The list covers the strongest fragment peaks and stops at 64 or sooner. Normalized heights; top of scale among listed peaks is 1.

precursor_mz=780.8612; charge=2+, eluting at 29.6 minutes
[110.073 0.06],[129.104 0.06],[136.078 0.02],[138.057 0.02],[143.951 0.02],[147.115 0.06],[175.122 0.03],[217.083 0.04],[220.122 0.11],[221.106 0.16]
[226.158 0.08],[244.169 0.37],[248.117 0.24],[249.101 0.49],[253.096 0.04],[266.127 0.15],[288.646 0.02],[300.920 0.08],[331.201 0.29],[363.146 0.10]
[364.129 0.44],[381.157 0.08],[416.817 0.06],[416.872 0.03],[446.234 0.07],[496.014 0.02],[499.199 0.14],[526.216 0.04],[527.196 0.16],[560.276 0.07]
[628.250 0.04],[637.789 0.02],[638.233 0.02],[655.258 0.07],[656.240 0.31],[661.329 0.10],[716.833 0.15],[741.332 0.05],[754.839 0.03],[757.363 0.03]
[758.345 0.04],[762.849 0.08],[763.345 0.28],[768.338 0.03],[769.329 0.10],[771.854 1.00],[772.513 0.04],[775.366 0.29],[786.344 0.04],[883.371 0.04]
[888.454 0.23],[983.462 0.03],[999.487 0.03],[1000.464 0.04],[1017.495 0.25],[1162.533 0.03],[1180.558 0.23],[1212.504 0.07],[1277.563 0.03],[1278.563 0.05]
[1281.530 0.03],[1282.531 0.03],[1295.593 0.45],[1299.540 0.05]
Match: QHDYEINTNDSPK
Match confidence: 0.99
Theoretical neutral mass: 1559.6852 Da
Precursor mass error: +14.5 ppm
Explained intensity: 82%
Bonds covered: 12 of 12
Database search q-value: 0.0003
Residues the ladder does not order: none
Ion assignments: 110.073 is Imm-H | 129.104 is y1-H2O | 136.078 is Imm-Y | 147.115 is y1 | 226.158 is y2-H2O | 244.169 is y2 | 248.117 is b2-H2O | 249.101 is b2-NH3 | 253.096 is int(HD) | 266.127 is b2 | 331.201 is y3 | 363.146 is b3-H2O | 364.129 is b3-NH3 | 381.157 is b3 | 446.234 is y4 | 526.216 is b4-H2O | 527.196 is b4-NH3 | 560.276 is y5 | 655.258 is b5-H2O | 656.240 is b5-NH3 | 661.329 is y6 | 716.833 is y12++ | 757.363 is y7-H2O | 758.345 is y7-NH3 | 768.338 is b6-H2O | 769.329 is b6-NH3 | 771.854 is precursor-H2O++ | 775.366 is y7 | 786.344 is b6 | 883.371 is b7-NH3 | 888.454 is y8 | 999.487 is y9-H2O | 1000.464 is y9-NH3 | 1017.495 is y9 | 1180.558 is y10 | 1212.504 is b10-H2O | 1278.563 is y11-NH3 | 1295.593 is y11 | 1299.540 is b11-H2O

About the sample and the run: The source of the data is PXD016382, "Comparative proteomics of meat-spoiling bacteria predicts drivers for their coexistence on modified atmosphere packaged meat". Experimental condition: material: bacterial cells; medium: meat simulation medium; time: exponential growth phase. The enzyme used for digestion was trypsin. The mass spectrometer used was Q Exactive HF-X, with HCD as the fragmentation method.